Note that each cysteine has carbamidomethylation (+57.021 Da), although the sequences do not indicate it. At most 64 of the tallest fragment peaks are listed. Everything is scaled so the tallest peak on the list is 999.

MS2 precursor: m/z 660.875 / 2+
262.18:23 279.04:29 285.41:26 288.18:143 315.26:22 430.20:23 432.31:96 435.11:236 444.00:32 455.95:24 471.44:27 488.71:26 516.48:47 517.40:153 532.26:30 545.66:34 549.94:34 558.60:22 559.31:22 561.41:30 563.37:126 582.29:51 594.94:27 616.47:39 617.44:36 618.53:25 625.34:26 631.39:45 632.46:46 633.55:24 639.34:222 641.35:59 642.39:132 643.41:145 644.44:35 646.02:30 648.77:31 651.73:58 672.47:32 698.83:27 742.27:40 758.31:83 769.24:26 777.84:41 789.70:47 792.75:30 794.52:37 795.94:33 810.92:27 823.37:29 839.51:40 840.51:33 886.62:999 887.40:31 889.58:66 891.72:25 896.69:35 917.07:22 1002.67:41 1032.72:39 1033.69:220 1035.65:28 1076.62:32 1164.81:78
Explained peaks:
- y4+, 432.31
- y5+ +M, 563.37
- y8+ +PIL, 886.62
- y9+ +F, 1033.69
- y9++, 517.40
- y10+ +M, 1164.81
- b2+ +(+43.01)-LM, 288.18
- b4+ +FP, 532.26
- b6+ +IL, 758.31
- b7+ +M, 889.58
- b8+ +L, 1002.67
- y8-H2O++ or b3+, 435.11
Ranking:
* (+43.01)-LMFPILMLTAK [90%]
Modifications: carbamylation on the N-terminus | Molecular formula: C62H105N13O14S2 | Matched intensity: 52% | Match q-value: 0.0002 | Source protein: Alkaline phosphatase synthesis transcriptional regulatory protein PhoP (phoP, P13792) | Order taken from the database: T9-K11

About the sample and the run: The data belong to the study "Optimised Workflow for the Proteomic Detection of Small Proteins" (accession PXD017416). Species sampled: Bacillus subtilis subsp. subtilis str. 168. The proteins had been digested by trypsin. The fragments were produced by CID. The fragment scans are low resolution (about ±0.5 m/z).